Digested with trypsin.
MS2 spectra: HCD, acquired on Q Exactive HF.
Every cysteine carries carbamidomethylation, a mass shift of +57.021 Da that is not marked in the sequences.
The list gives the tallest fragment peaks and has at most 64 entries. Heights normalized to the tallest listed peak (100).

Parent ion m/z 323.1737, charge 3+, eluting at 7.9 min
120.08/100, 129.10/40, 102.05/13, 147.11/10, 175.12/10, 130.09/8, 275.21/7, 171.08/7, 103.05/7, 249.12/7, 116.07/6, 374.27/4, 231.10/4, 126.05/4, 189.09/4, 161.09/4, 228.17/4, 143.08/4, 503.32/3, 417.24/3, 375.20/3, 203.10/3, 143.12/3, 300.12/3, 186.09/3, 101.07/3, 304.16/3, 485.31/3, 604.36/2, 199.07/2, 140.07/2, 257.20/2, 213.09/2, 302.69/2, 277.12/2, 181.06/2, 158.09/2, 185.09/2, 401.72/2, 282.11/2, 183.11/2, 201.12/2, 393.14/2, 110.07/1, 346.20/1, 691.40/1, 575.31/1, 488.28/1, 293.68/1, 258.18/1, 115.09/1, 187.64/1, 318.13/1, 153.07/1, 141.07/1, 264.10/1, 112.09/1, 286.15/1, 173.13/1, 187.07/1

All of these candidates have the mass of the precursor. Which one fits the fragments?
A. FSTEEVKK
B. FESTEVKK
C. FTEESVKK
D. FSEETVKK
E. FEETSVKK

FESTEVKK, labeled B.

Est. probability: 0.99
Interpreted peaks:
102.05: imm E
120.08: imm F
129.10: y1-H2O
130.09: y1-NH3
147.11: y1
161.09: int. ST-CO
171.08: int. ST-H2O
187.64: y3++
189.09: int. ST
203.10: int. TE-CO
213.09: int. TE-H2O
228.17: int. VK
231.10: int. TE
249.12: a2
257.20: y2-H2O
258.18: y2-NH3
275.21: y2
277.12: b2
293.68: y5-H2O++
300.12: int. EST-H2O
302.69: y5++
318.13: int. EST
346.20: y6++
374.27: y3
401.72: y7-H2O++
485.31: y4-H2O
503.32: y4
604.36: y5
691.40: y6